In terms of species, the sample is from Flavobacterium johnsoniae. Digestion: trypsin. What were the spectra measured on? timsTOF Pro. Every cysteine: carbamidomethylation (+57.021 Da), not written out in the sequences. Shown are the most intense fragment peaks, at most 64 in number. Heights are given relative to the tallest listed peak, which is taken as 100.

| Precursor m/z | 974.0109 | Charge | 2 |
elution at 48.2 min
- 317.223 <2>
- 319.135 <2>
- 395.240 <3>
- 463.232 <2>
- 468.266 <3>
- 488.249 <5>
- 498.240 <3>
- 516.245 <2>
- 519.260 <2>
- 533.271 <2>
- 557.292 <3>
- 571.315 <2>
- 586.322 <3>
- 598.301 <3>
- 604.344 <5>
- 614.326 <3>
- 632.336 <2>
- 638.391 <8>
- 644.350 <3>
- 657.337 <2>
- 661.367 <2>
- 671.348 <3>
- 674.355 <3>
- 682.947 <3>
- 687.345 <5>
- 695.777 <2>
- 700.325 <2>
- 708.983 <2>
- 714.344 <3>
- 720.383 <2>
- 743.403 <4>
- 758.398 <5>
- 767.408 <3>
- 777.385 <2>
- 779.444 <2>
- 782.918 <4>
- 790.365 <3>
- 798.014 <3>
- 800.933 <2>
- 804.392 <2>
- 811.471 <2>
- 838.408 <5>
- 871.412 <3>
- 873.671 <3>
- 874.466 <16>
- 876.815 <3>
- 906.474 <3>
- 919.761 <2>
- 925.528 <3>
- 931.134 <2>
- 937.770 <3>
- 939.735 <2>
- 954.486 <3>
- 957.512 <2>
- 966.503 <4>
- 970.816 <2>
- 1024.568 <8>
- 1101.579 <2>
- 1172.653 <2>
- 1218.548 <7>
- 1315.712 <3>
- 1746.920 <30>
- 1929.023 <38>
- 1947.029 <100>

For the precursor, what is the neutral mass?
1946.007 Da; that is (m/z − 1.00728) times 2.

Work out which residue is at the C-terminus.
K = lysine.

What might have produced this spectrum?
- TVFNGLGSFVDATHIAVAK, probability 0.90

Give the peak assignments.
- y3, 317.223
- y6, 638.391
- y9, 925.528
- y10, 1024.568
- y11++, 586.322
- y13, 1315.712
- y15++, 743.403
- y17, 1746.920
- b5, 519.260
- b6, 632.336
- b6-H2O, 614.326
- b7-H2O, 671.348
- b8-H2O, 758.398
- a6, 604.344
- prec, 1947.029

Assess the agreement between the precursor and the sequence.
Error in ppm: -9.7 (calculated m/z 974.0204).